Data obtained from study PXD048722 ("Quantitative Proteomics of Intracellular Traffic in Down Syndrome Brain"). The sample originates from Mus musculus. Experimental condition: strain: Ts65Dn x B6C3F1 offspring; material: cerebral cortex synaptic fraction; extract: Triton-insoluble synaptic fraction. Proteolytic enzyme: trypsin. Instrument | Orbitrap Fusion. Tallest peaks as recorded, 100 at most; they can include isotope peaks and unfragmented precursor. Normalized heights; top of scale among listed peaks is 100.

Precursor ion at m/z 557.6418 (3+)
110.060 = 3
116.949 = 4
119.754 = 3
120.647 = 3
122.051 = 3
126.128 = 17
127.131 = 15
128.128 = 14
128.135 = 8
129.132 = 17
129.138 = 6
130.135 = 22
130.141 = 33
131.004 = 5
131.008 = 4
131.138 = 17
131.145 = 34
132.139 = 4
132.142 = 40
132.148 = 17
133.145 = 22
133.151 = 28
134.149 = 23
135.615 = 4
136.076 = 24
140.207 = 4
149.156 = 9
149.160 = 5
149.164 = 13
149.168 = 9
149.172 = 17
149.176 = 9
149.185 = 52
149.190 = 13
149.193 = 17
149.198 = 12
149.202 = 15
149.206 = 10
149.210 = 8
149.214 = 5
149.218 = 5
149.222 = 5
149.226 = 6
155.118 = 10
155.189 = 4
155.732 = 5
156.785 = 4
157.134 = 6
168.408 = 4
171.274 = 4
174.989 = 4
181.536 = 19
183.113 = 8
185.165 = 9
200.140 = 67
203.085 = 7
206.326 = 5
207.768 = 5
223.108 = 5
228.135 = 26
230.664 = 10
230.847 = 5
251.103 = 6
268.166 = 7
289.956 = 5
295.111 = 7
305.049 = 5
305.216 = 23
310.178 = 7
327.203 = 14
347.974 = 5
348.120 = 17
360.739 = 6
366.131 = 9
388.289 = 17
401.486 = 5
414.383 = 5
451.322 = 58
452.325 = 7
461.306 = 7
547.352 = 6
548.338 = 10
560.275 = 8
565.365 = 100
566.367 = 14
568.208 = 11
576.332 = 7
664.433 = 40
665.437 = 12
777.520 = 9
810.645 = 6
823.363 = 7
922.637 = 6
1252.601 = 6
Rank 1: NLVDSYMAIVNK(+304.21)
ID confidence: 99%
Modifications: a TMTpro tag on K12
Error: +0.1 ppm
Explained intensity: 64%
Protein's organism: Mus musculus
Ion assignments:
451.322: y1
565.365: y2
664.433: y3
777.520: y4
228.135: b2
327.203: b3
823.363: b7
547.352: y2-H2O
548.338: y2-NH3
310.178: b3-NH3
200.140: a2
203.085: int(MA)
223.108: int(SY-CO)
251.103: int(SY)
295.111: int(YM)
348.120: int(DSY-H2O)
366.131: int(DSY)
136.076: Imm-Y
305.216: intact tag
126.128: reporter
127.131: reporter
128.128: reporter
128.135: reporter
129.132: reporter
129.138: reporter
130.135: reporter
130.141: reporter
131.138: reporter
131.145: reporter
132.139: reporter
132.142: reporter
132.148: reporter
133.145: reporter
133.151: reporter
134.149: reporter
452.325: y1 iso1
566.367: y2 iso1
665.437: y3 iso1